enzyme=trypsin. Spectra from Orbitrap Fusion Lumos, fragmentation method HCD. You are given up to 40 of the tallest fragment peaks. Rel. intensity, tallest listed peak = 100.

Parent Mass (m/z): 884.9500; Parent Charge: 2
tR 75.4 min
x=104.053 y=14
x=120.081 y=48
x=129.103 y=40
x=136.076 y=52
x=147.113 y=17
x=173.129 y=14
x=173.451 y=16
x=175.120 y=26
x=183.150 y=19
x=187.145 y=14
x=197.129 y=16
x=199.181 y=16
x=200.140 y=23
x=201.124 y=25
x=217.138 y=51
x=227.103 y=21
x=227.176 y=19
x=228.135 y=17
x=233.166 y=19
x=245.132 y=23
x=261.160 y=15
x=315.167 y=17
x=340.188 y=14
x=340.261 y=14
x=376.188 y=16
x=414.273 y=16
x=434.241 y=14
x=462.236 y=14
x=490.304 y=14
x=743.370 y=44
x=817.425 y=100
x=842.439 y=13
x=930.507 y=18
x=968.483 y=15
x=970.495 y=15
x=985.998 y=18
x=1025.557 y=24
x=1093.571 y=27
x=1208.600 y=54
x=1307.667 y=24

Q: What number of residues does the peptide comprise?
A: 15 residues long.

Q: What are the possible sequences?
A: LSNFVDYIPVMVSER
Estimated probability: 99%
Other contenders: none

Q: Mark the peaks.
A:
y1 +R: 175.12
y7: 817.43
y8 +I: 930.51
y9 +Y: 1093.57
y10 +D: 1208.60
y11 +V: 1307.67
b2 +LS: 201.12
b3 +N: 315.17
b4 +F: 462.24
a2: 173.13
a4: 434.24
internal PV: 197.13
Imm-M: 104.05
Imm-F: 120.08
Imm-Y: 136.08

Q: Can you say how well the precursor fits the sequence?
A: Against the calculated m/z of 884.9506, the error is -0.6 ppm.

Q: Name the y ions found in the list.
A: y1, y7, y8, y9, y10 and y11.

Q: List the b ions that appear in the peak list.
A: b2, b3 and b4.

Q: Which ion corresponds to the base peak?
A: Identity of m/z 817.425: y7 - the last 7 residues (PVMVSER), charge 1+.